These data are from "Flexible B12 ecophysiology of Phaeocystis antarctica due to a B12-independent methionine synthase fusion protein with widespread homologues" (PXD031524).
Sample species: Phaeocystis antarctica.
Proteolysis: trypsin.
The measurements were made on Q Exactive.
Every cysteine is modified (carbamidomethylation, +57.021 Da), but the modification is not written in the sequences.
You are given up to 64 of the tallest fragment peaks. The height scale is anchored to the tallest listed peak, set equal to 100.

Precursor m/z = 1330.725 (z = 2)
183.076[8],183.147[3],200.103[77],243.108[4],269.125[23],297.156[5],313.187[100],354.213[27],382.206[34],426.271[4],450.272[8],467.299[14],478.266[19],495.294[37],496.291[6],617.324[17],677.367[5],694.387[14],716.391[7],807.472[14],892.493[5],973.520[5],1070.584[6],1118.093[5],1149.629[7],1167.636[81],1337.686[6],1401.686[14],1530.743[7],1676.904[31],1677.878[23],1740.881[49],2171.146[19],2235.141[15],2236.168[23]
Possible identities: {"AQLIPGNILPLESM(ox)PPGTVVNQVEK": "confident, 99%"}
Modified residues: oxidation on M14; Elemental formula: C118H198N30O37S; Theoretical neutral mass: 2659.4255 Da; Backbone bonds with an ion: 12 of 24; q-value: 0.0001; Precursor neutral mass: 2659.435 Da
Fragment assignments: y5 = 617.324 | y6 = 716.391 | y9 = 973.520 | y10 = 1070.584 | y11 = 1167.636 | y14 = 1530.743 | y16 = 1740.881 | y21(2+) = 1118.093 | b2 = 200.103 | b3 = 313.187 | b4 = 426.271 | b7 = 694.387 | b8 = 807.472 | y11-H2O = 1149.629 | b2-NH3 = 183.076 | b7-NH3 = 677.367 | int. NQ = 243.108 | int. PGN = 269.125 | int. IPGN = 382.206 | int. PGNIL = 495.294